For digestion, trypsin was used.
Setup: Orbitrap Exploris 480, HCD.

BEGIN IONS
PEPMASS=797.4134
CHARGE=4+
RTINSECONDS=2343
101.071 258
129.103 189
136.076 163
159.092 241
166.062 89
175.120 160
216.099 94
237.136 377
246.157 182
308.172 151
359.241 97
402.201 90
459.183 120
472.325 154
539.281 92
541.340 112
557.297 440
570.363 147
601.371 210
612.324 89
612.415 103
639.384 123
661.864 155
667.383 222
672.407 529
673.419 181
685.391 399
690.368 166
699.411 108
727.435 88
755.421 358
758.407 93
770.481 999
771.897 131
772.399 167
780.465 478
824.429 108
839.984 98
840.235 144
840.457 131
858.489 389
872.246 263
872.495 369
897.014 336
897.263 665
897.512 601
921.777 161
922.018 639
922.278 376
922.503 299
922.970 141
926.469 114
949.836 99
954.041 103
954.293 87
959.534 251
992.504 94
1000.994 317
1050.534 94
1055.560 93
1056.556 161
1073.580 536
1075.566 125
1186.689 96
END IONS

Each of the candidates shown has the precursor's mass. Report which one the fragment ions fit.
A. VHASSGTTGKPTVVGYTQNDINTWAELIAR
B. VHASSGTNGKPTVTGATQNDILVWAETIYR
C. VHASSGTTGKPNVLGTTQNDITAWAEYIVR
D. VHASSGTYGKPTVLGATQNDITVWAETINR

Best fit: A
Series b and y, matched ions: 18 for A, 4 for B, 4 for C and 3 for D.

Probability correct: 99%
Matched peaks: y1 +R = 175.120, y2 +A = 246.157, y3 +I = 359.241, y4 +L = 472.325, y5 +E = 601.371, y6 +A = 672.407, y7 +W = 858.489, y8 +T = 959.534, y9 +N = 1073.580, y13 2+ = 772.399, b2 +VH = 237.136, b3 +A = 308.172, b10 = 926.469, b13 2+ +PTV = 612.324, b14 2+ +V = 661.864, b15 2+ +G = 690.368, b16 2+ +Y = 771.897, b20 2+ = 1000.994, y9-H2O = 1055.560, y9-NH3 = 1056.556, int. TQND = 459.183, Imm-Q = 101.071, Imm-Y = 136.076, Imm-W = 159.092